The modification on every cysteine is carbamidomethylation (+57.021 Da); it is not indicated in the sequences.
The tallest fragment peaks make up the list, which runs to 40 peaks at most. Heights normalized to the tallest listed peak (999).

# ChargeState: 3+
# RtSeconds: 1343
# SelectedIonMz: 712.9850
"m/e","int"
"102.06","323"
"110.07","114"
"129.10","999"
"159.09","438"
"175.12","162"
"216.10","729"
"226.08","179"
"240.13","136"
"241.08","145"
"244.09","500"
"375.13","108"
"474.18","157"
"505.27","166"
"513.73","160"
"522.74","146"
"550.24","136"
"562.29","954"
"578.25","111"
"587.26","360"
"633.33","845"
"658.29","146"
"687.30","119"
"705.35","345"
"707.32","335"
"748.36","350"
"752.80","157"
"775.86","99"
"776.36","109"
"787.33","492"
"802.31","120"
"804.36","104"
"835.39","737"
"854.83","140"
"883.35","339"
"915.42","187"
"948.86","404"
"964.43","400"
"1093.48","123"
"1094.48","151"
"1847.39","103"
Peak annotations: 175.12 is y1 +R; 505.27 is y5; 562.29 is y6 +G; 633.33 is y7 +A; 748.36 is y8 +D; 835.39 is y9 +S; 964.43 is y10 +E; 1093.48 is y11 +E; 658.29 is b5; 787.33 is b6 +E; 915.42 is b7 +K; 522.74 is b8(2+) +E; 587.26 is b9(2+) +E; 752.80 is b12(2+) +ESD; 513.73 is b8-H2O(2+); 578.25 is b9-H2O(2+); 216.10 is int AGS; 244.09 is int DAG; 102.06 is imm E; 159.09 is imm W; 1094.48 is y11+i
Potential peptides:
1. WGREEEKEEESDAGSSVGR (0.99)
Modifications: none
Precursor error: -1.1 ppm
Explained intensity: 65%
Cleavages seen: 11 of 18
Protein match: Serine/threonine/tyrosine-interacting-like protein 2 (STYXL2, Q5VZP5)
Location: 411-429
Taxon: Homo sapiens
Neutral mass: 2135.933 Da

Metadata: Origin (species): Homo sapiens. Experimental condition: method: strong cation exchange fractionation; extract: strong cation exchange peptide fraction; fraction: SCX fraction X. Protein digestion was performed with trypsin. The fragmentation method was HCD.